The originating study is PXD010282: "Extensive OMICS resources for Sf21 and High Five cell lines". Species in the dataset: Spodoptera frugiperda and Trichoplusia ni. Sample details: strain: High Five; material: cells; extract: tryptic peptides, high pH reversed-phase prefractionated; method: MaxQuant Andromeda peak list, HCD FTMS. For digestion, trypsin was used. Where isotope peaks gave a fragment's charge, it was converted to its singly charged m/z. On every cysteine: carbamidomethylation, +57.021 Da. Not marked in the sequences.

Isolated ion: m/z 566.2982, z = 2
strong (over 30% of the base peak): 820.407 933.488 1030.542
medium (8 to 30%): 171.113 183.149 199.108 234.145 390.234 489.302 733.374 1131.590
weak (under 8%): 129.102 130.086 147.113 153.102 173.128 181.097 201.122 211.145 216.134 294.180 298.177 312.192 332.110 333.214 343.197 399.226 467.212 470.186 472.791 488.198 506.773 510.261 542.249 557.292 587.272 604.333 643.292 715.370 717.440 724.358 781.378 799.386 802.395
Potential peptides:
1. TPISEDVGVSK - 99%
Modified residues: none
Formula: C48H82N12O19
Monoisotopic mass: 1130.5819 Da
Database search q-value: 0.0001
From protein: Nucleolar protein 6 (LOC113493779, A0A7E5VH03)
Position in protein: 8-18
Measured neutral mass: 1130.582 Da
Order taken from the database: none
Assigned peaks: 820.407 -> y8+, 1030.542 -> y10+, 933.488 -> y9+, 1131.590 -> p+, 171.113 -> a2+, 183.149 -> internal PI-CO, 199.108 -> b2+, 733.374 -> y7+, 234.145 -> y2+, 489.302 -> y5+, 390.234 -> y4+, 604.333 -> y6+, 312.192 -> b3+, 211.145 -> internal PI, 147.113 -> y1+, 643.292 -> b6+, 557.292 -> p-H2O++, 802.395 -> y8-H2O+, 399.226 -> b4+, 129.102 -> y1-H2O+, 506.773 -> y10-H2O++, 181.097 -> b2-H2O+, 781.378 -> b8-H2O+, 216.134 -> y2-H2O+, 333.214 -> y3+, 298.177 -> internal PIS, 799.386 -> b8+, 201.122 -> internal IS, 542.249 -> internal PISED, 294.180 -> b3-H2O+, 715.370 -> y7-H2O+, 130.086 -> y1-NH3+, 173.128 -> internal IS-CO, 510.261 -> b5-H2O+, 343.197 -> internal VGVS, 332.110 -> internal SED, 724.358 -> b7-H2O+